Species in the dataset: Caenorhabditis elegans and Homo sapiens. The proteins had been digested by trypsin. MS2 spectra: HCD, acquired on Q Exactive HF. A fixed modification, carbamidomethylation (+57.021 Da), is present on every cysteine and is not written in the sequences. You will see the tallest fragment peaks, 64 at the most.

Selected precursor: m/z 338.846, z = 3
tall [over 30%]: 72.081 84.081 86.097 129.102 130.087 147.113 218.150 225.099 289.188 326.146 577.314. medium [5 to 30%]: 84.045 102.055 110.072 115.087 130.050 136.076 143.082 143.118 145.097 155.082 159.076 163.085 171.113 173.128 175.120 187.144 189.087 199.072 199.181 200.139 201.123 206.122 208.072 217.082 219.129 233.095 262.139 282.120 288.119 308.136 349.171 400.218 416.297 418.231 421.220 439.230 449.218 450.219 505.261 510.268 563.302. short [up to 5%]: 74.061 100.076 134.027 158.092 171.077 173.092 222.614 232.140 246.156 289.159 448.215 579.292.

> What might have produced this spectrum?
- SHTLASEAAK | 0.99

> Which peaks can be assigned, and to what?
m/z 74.061: y1 2+
m/z 84.045: immonium E-H2O
m/z 84.081: immonium K-NH3
m/z 86.097: immonium L/I
m/z 102.055: immonium E
m/z 110.072: immonium H
m/z 115.087: int. AA-CO
m/z 129.102: y1-H2O
m/z 130.087: y1-NH3
m/z 143.082: int. AA
m/z 145.097: y3 2+
m/z 147.113: y1
m/z 159.076: int. AS
m/z 189.087: int. SE-CO
m/z 199.072: int. SE-H2O
m/z 200.139: y2-H2O
m/z 201.123: y2-NH3
m/z 217.082: int. SE
m/z 218.150: y2
m/z 225.099: b2
m/z 288.119: int. ASE
m/z 289.188: y3
m/z 308.136: b3-H2O
m/z 326.146: b3
m/z 400.218: y4-H2O
m/z 418.231: y4
m/z 421.220: b4-H2O
m/z 439.230: b4
m/z 505.261: y5
m/z 510.268: b5
m/z 579.292: b6-H2O

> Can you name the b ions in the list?
b2, b3, b4 and b5.

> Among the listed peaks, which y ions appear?
y1, y2, y3, y4 and y5.

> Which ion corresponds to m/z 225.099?
m/z: 225.099 | Ion: b2 | Description: the first 2 residues (SH), charge 1+